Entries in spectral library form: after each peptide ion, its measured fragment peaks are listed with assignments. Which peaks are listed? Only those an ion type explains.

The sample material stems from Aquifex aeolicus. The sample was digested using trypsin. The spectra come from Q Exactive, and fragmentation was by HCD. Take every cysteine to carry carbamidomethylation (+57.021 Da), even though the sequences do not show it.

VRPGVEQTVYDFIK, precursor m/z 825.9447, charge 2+
201.12 : 6 int(TV)
239.15 : 26 b(2)-NH3
242.19 : 6 y(2)-H2O
256.18 : 27 b(2)
260.20 : 27 y(2)
279.10 : 7 int(YD)
407.27 : 33 y(3)
425.23 : 8 b(8)-H2O++
434.24 : 10 b(8)++
474.77 : 13 b(9)-H2O++
483.77 : 7 b(9)++
509.32 : 6 b(5)
522.29 : 9 y(4)
565.30 : 6 b(10)++
622.82 : 22 b(11)++
685.36 : 9 y(5)
696.35 : 9 b(12)++
698.36 : 9 y(12)++
766.42 : 8 b(7)
867.47 : 12 b(8)
966.53 : 25 b(9)
1129.60 : 11 b(10)
1244.63 : 100 b(11)
1391.69 : 55 b(12)
1395.71 : 20 y(12)
1476.79 : 22 a(13)
1504.77 : 34 b(13)
Assignment confidence: high